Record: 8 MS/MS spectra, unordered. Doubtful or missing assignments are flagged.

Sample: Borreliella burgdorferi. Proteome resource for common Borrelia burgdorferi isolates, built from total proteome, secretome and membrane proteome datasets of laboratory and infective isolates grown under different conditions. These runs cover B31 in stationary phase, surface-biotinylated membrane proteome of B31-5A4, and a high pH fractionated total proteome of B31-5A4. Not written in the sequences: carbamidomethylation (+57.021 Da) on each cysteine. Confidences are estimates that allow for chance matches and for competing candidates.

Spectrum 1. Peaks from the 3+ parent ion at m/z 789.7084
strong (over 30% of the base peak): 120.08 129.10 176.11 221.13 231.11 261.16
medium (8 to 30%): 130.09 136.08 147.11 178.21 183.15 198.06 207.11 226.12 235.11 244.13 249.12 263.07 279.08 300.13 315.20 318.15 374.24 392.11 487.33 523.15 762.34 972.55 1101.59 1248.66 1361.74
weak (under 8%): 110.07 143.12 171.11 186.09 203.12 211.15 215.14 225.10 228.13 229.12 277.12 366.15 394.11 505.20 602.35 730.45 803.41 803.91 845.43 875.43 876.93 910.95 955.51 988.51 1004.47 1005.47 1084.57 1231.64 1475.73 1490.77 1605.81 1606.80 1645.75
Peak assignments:
* 147.11 = y1
* 261.16 = y2
* 374.24 = y3
* 487.33 = y4
* 602.35 = y5
* 730.45 = y6
* 972.55 = y8
* 1101.59 = y9
* 1248.66 = y10
* 1361.74 = y11
* 1605.81 = y13
* 803.41 = y13^2+
* 876.93 = y14^2+
* 249.12 = b2
* 129.10 = y1-H2O
* 130.09 = y1-NH3
* 244.13 = y2-NH3
* 955.51 = y8-NH3
* 1084.57 = y9-NH3
* 1231.64 = y10-NH3
* 231.11 = b2-H2O
* 318.15 = b3-H2O
* 221.13 = a2
* 207.11 = internal SF-CO
* 228.13 = internal IN
* 229.12 = internal DL
* 235.11 = internal SF
* 263.07 = internal M[+15.9949]D
* 277.12 = internal FE
* 279.08 = internal MM[+15.9949]
* 366.15 = internal SFM
* 392.11 = internal M[+15.9949]DE
* 394.11 = internal MM[+15.9949]D
* 505.20 = internal M[+15.9949]DEI
* 523.15 = internal MM[+15.9949]DE
* 120.08 = imm(F)
* 803.91 = y13^2+ isotope
* 1606.80 = y13 isotope
Top candidate: FTSFMM[+15.9949]DEIFENQKDLINK at M+1
Confidence: probable
Could also be: FTSFM[+15.9949]MDEIFENQKDLINK at M+1, outside chance
Precursor neutral mass: 2366.103 Da (M+1 peak)
Order not fixed by the main ion series: F1-T2, S3-M5, D7-E8, N12-Q13

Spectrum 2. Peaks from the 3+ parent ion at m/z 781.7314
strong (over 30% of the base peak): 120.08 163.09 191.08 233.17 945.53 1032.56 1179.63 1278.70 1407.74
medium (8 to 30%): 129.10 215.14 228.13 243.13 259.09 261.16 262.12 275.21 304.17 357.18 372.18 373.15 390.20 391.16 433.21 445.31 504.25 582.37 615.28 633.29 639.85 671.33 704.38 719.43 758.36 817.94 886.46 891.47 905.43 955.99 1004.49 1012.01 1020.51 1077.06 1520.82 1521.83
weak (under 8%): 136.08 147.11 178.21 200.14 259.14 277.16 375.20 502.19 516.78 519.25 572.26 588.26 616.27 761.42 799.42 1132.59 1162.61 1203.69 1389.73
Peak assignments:
* 147.11 = y1
* 275.21 = y2
* 445.31 = y4
* 582.37 = y5
* 719.43 = y6
* 945.53 = y8
* 1032.56 = y9
* 516.78 = y9^2+
* 1179.63 = y10
* 1278.70 = y11
* 639.85 = y11^2+
* 1407.74 = y12
* 704.38 = y12^2+
* 1520.82 = y13
* 817.94 = y14^2+
* 891.47 = y15^2+
* 955.99 = y16^2+
* 1020.51 = y17^2+
* 1077.06 = y18^2+
* 129.10 = y1-H2O
* 1389.73 = y12-H2O
* 1012.01 = y17-NH3^2+
* 200.14 = internal NL-CO
* 215.14 = internal LE-CO
* 228.13 = internal NL
* 243.13 = internal LE
* 259.09 = internal EE
* 262.12 = internal FN
* 357.18 = internal NLE
* 372.18 = internal LEE
* 373.15 = internal EFN-H2O
* 375.20 = internal FNL
* 391.16 = internal EFN
* 504.25 = internal EFNL
* 519.25 = internal LEEF
* 572.26 = internal PEHHA
* 671.33 = internal PEHHAV
* 120.08 = imm(F)
* 1521.83 = y13 isotope
Top candidate: [+42.0106]-FLEEFNLEVFSPEHHAVKK at M+1
Confidence: secure
Precursor neutral mass: 2342.172 Da (M+1 peak)
Order not fixed by the main ion series: P12-E13, A16-V17

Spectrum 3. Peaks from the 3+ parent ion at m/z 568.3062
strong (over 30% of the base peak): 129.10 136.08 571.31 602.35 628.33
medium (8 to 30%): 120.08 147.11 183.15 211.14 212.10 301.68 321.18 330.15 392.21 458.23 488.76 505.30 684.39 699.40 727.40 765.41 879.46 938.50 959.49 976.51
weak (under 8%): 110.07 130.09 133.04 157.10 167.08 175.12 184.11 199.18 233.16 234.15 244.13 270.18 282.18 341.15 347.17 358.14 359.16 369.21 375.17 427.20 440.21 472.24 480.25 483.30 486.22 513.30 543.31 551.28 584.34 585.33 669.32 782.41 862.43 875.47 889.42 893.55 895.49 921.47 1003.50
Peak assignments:
* 147.11 = y1
* 234.15 = y2
* 321.18 = y3
* 392.21 = y4
* 505.30 = y5
* 602.35 = y6
* 301.68 = y6^2+
* 765.41 = y7
* 879.46 = y8
* 976.51 = y9
* 488.76 = y9^2+
* 129.10 = y1-H2O
* 130.09 = y1-NH3
* 584.34 = y6-H2O
* 585.33 = y6-NH3
* 862.43 = y8-NH3
* 959.49 = y9-NH3
* 480.25 = y9-NH3^2+
* 183.15 = internal PL-CO
* 184.11 = internal PN-CO
* 211.14 = internal PL
* 212.10 = internal PN
* 244.13 = internal KD
* 282.18 = internal PLA
* 359.16 = internal KDD
* 369.21 = internal PLAS
* 375.17 = internal PNY
* 458.23 = internal KDDV
* 472.24 = internal IKDD
* 136.08 = imm(Y)
Top candidate: [+42.0106]-IIKDDVPNYPLASSK at M+1
Confidence: secure
Precursor neutral mass: 1701.897 Da (M+1 peak)
Order not fixed by the main ion series: I1-V6

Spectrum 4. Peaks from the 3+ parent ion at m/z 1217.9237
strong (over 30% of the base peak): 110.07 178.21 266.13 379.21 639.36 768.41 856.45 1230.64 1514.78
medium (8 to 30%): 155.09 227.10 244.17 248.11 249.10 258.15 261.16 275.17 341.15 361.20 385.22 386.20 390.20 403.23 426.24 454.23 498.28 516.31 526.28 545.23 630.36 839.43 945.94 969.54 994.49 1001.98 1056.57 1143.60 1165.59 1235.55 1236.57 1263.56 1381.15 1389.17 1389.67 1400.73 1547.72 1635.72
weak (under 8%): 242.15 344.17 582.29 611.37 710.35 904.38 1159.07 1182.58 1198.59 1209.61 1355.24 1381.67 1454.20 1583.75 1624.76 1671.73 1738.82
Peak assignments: no ion series assigned
Top candidate: unidentified
Precursor neutral mass: 3650.749 Da

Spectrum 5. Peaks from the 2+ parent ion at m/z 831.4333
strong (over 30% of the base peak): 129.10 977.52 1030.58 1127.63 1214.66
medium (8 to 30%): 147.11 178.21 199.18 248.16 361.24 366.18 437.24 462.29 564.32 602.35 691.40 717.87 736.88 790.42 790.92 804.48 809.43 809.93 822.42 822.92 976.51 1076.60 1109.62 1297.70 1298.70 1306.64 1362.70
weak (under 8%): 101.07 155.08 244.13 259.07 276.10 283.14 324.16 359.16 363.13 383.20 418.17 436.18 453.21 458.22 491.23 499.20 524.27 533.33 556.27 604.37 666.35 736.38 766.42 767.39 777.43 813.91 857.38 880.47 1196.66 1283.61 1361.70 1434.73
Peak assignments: no ion series assigned
Top candidate: unknown
Precursor neutral mass: 1660.852 Da

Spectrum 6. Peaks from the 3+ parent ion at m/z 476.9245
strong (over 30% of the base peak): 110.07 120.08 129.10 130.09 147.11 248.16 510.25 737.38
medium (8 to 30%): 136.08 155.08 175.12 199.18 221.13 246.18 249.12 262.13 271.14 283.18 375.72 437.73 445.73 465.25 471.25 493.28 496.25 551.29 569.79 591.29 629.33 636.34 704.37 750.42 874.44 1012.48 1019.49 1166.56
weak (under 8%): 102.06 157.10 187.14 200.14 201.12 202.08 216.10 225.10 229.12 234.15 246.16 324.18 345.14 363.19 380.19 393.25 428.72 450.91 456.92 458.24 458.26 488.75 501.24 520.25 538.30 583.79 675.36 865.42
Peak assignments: no ion series assigned
Top candidate: no confident match
Precursor neutral mass: 1427.752 Da

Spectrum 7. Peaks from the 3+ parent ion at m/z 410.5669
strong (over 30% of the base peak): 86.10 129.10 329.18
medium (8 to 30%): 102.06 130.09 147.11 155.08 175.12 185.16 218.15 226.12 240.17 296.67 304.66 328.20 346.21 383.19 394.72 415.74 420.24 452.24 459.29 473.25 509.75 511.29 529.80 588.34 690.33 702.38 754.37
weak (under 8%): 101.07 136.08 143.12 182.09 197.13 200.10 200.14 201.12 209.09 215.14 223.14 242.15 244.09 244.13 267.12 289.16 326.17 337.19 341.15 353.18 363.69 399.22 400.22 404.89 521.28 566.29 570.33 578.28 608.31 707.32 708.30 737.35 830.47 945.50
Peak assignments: no ion series assigned
Top candidate: unknown
Precursor neutral mass: 1228.679 Da

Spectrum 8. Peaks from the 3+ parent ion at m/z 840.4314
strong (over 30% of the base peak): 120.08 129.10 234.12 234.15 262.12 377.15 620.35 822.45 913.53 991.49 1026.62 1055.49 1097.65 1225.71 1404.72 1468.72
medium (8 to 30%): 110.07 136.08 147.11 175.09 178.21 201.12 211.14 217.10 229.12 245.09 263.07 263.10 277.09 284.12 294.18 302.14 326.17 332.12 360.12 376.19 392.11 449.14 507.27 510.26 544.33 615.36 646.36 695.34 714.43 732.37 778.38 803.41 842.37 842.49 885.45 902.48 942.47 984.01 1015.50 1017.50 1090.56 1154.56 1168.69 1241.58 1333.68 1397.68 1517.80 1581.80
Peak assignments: no ion series assigned
Top candidate: none found
Precursor neutral mass: 2518.272 Da